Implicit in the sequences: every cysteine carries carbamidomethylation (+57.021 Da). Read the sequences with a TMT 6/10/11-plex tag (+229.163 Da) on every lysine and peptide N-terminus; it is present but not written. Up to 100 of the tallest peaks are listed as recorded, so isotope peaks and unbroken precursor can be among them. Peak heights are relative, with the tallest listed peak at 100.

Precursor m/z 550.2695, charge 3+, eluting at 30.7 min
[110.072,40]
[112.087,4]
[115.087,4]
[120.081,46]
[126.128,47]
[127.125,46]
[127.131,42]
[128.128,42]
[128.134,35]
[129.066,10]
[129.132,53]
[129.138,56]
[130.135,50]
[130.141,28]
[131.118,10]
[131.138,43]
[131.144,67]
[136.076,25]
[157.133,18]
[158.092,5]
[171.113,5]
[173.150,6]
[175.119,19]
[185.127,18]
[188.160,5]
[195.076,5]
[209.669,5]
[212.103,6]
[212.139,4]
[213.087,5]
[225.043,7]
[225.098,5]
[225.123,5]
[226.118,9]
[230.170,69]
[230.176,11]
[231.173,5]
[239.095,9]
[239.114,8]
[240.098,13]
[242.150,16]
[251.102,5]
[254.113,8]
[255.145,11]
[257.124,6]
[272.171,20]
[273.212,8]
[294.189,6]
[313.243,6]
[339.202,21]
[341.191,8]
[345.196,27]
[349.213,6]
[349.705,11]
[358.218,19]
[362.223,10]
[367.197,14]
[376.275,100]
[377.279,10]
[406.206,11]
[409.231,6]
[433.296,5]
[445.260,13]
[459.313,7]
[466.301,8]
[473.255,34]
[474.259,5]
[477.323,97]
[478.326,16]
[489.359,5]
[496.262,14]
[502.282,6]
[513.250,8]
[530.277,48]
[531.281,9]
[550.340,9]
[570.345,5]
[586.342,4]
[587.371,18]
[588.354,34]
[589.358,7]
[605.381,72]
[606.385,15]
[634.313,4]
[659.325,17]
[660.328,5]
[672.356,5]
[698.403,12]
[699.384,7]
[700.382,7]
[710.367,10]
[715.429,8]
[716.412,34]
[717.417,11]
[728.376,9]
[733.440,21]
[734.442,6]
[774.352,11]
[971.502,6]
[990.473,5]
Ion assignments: 175.119: y1+ +R, 272.171: y2+ +P, 409.231: y3+ +H, 496.262: y4+ +S, 659.325: y5+ +Y, 774.352: y6+ +D, 345.196: b1+ +D, 473.255: b2+ +Q, 530.277: b3+ +G, 728.376: b5+ +PT, 990.473: b7+ +FD, 158.092: y1-NH3+, 255.145: y2-NH3+, 513.250: b3-NH3+, 710.367: b5-H2O+, 445.260: a2+, 502.282: a3+, 700.382: a5+, 110.072: H immonium, 112.087: R-NH3 immonium, 120.081: F immonium, 136.076: Y immonium, 230.170: cleaved tag, 126.128: tag reporter, 127.125: tag reporter, 127.131: tag reporter, 128.128: tag reporter, 128.134: tag reporter, 129.132: tag reporter, 129.138: tag reporter, 130.135: tag reporter, 130.141: tag reporter, 131.138: tag reporter, 131.144: tag reporter, 231.173: cleaved tag isotope, 474.259: b2+ isotope, 531.281: b3+ isotope, 660.328: y5+ isotope
Best candidate: DQGPTFDYSHPR
Confidence: 99%
Could also be: n/a
Modifications: only the fixed ones
Elemental formula: C70[13C]4H106N19[15N]O23
Calculated mass: 1647.7844 Da
Error: +1.4 ppm
Matched intensity: 54%
Bond coverage: 10 of 11
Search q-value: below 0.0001
Protein's organism: Homo sapiens
Observed mass: 1647.787 Da

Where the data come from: The sample was prepared from Homo sapiens. Protein digestion was performed with trypsin. Tandem mass spectra were obtained on Q Exactive HF by means of HCD fragmentation.